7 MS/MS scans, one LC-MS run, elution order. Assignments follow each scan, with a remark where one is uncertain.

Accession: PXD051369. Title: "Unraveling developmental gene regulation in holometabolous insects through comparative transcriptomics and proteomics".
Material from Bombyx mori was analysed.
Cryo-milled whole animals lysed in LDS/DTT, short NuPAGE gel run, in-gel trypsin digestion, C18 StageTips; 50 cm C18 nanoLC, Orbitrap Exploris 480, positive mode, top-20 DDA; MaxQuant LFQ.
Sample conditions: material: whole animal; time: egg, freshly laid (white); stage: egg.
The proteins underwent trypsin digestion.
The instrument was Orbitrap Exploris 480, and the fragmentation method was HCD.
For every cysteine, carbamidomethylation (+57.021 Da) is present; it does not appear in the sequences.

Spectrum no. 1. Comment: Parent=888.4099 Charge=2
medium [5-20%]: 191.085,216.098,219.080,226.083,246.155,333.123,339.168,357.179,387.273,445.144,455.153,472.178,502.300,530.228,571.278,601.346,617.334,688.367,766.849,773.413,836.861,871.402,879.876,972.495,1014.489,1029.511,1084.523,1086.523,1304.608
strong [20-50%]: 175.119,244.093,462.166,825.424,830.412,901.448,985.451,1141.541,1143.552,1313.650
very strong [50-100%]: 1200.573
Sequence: SMNELGGGGAAGGDNQLAR isolated at M+1
Certainty: 0.99
Lower-ranked matches: none
Backbone bonds with an ion: 13 of 18; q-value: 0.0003; Taxon: Bombyx mori
What each peak is:
m/z 175.119: y1+
m/z 191.085: a2+
m/z 216.098: internal NE-CO
m/z 219.080: b2+
m/z 226.083: internal NE-H2O
m/z 244.093: internal NE
m/z 246.155: y2+
m/z 333.123: b3+
m/z 339.168: internal NEL-H2O
m/z 357.179: internal NEL
m/z 445.144: b4-NH3+
m/z 462.166: b4+
m/z 601.346: y5+
m/z 830.412: y8+
m/z 901.448: y9+
m/z 972.495: y10+
m/z 1029.511: y11+
m/z 1086.523: y12+
m/z 1143.552: y13+
m/z 1200.573: y14+
m/z 1313.650: y15+

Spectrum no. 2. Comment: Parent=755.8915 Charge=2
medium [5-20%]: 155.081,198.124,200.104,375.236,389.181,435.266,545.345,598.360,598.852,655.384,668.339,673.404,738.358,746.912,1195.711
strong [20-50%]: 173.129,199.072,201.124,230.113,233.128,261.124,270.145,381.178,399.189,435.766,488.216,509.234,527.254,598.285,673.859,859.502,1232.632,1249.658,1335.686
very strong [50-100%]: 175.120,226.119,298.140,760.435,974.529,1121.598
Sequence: YPQFDVSQAVVTR isolated at M+1
Certainty: 0.99
Lower-ranked matches: none
Backbone bonds with an ion: 10 of 12; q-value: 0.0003; Taxon: Bombyx mori
What each peak is:
m/z 173.129: internal VT-CO
m/z 175.120: y1+
m/z 198.124: internal PQ-CO
m/z 200.104: internal QA
m/z 201.124: internal VT
m/z 226.119: internal PQ
m/z 233.128: a2+
m/z 261.124: b2+
m/z 375.236: y3+
m/z 389.181: b3+
m/z 488.216: internal PQFD
m/z 545.345: y5+
m/z 655.384: y6-H2O+
m/z 673.404: y6+
m/z 673.859: y12++
m/z 760.435: y7+
m/z 859.502: y8+
m/z 974.529: y9+
m/z 1121.598: y10+
m/z 1232.632: y11-NH3+
m/z 1249.658: y11+

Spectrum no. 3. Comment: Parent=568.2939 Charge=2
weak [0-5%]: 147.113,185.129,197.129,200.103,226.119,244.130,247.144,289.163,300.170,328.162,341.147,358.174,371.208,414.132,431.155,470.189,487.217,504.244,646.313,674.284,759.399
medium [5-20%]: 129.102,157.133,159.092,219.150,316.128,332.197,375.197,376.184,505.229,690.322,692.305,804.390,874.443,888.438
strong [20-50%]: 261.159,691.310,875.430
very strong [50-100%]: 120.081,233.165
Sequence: FIALWENN(deam)K
Certainty: 0.85
Lower-ranked matches: FIALWEN(deam)NK [0.15]
The fragments leave the site open.
Backbone bonds with an ion: 7 of 8
What each peak is for the leading candidate:
m/z 120.081: imm. F
m/z 129.102: y1-H2O+
m/z 147.113: y1+
m/z 157.133: internal IA-CO
m/z 159.092: imm. W
m/z 185.129: internal IA
m/z 233.165: a2+
m/z 244.130: y2-H2O+
m/z 261.159: b2+
m/z 300.170: internal LW
m/z 316.128: internal WE
m/z 332.197: b3+
m/z 358.174: y3-H2O+
m/z 371.208: internal ALW
m/z 376.184: y3+
m/z 487.217: y4-H2O+
m/z 505.229: y4+
m/z 674.284: y5-NH3+
m/z 691.310: y5+
m/z 804.390: y6+
m/z 874.443: b7+
m/z 875.430: y7+

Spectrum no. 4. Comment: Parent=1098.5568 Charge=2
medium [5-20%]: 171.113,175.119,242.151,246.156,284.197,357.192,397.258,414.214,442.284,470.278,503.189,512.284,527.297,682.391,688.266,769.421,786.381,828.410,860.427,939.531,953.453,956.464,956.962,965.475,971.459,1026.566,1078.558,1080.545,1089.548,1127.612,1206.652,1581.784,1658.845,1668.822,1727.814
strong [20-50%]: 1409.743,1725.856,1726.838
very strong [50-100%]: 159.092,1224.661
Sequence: IGLWGSGDGQPTSGLSGLDHLK isolated at M+1
Certainty: 0.99
Lower-ranked matches: none
Backbone bonds with an ion: 14 of 21; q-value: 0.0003; Taxon: Bombyx mori
What each peak is:
m/z 159.092: imm. W
m/z 171.113: b2+
m/z 284.197: b3+
m/z 357.192: internal GLW
m/z 397.258: y3+
m/z 414.214: internal GLWG
m/z 442.284: a4+
m/z 470.278: b4+
m/z 512.284: y4+
m/z 527.297: b5+
m/z 682.391: y6+
m/z 769.421: y7+
m/z 786.381: b8+
m/z 939.531: y9+
m/z 953.453: b10-H2O+
m/z 956.464: y19++
m/z 956.962: y19++ isotope
m/z 971.459: b10+
m/z 1026.566: y10+
m/z 1089.548: prec-NH3++
m/z 1127.612: y11+
m/z 1206.652: y12-H2O+
m/z 1224.661: y12+
m/z 1409.743: y14+
m/z 1581.784: y16+
m/z 1668.822: y17+
m/z 1725.856: y18+

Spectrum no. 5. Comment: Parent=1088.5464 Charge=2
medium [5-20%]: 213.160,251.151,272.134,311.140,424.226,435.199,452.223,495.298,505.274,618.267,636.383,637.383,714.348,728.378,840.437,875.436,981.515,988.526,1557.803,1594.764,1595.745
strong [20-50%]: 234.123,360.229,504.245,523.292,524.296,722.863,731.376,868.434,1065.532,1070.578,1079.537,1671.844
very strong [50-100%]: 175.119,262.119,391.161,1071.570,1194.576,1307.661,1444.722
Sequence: NFELNIHLEGNFELTGATR isolated at M+1
Certainty: 0.99
Lower-ranked matches: none
Backbone bonds with an ion: 10 of 18; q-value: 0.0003; Taxon: Bombyx mori
What each peak is:
m/z 175.119: y1+
m/z 234.123: a2+
m/z 251.151: internal IH
m/z 262.119: b2+
m/z 391.161: b3+
m/z 504.245: b4+
m/z 505.274: y5+
m/z 714.348: b6-NH3+
m/z 722.863: y13++
m/z 731.376: b6+
m/z 840.437: a7+
m/z 868.434: b7+
m/z 981.515: b8+
m/z 1065.532: y10+
m/z 1079.537: prec-NH3++
m/z 1194.576: y11+
m/z 1307.661: y12+
m/z 1444.722: y13+
m/z 1557.803: y14+
m/z 1671.844: y15+

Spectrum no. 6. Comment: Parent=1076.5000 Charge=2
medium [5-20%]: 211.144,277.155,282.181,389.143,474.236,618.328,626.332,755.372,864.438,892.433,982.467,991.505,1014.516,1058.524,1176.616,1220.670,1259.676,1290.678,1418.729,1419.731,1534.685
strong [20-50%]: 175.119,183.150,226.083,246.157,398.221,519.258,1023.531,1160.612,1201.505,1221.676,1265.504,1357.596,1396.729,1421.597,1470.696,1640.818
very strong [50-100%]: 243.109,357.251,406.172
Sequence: NQYLVLGVGTNWNGDHM(ox)AF
Certainty: 0.70
Lower-ranked matches: NQYLVLGVGTNW(ox)NGDHMAF [0.10]; NQYLVLGVGTNWNGDH(ox)MAF [0.05]
The fragments leave the site open.
What each peak is for the leading candidate:
m/z 226.083: b2-NH3+
m/z 243.109: b2+
m/z 389.143: b3-NH3+
m/z 406.172: b3+
m/z 519.258: b4+
m/z 618.328: b5+
m/z 1201.505: y11-CH4SO+
m/z 1265.504: y11+
m/z 1357.596: y13-CH4SO+
m/z 1421.597: y13+
m/z 1534.685: y14+

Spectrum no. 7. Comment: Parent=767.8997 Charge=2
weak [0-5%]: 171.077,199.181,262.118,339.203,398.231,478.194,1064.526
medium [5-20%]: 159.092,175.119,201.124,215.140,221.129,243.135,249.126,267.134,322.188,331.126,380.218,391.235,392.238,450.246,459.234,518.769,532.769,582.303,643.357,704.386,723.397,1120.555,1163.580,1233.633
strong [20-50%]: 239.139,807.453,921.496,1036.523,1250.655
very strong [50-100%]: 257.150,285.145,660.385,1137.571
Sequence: (ac)-EIITDNFPIQFR
Certainty: 0.60
Lower-ranked matches: none
What each peak is:
m/z 175.119: y1+
m/z 215.140: internal IT
m/z 257.150: a2+
m/z 262.118: internal NF
m/z 267.134: b2-H2O+
m/z 285.145: b2+
m/z 322.188: y2+
m/z 331.126: internal TDN
m/z 339.203: internal PIQ
m/z 380.218: b3-H2O+
m/z 398.231: b3+
m/z 450.246: y3+
m/z 478.194: internal TDNF
m/z 518.769: y8++
m/z 643.357: y5-NH3+
m/z 660.385: y5+
m/z 807.453: y6+
m/z 921.496: y7+
m/z 1036.523: y8+
m/z 1137.571: y9+
m/z 1233.633: y10-NH3+
m/z 1250.655: y10+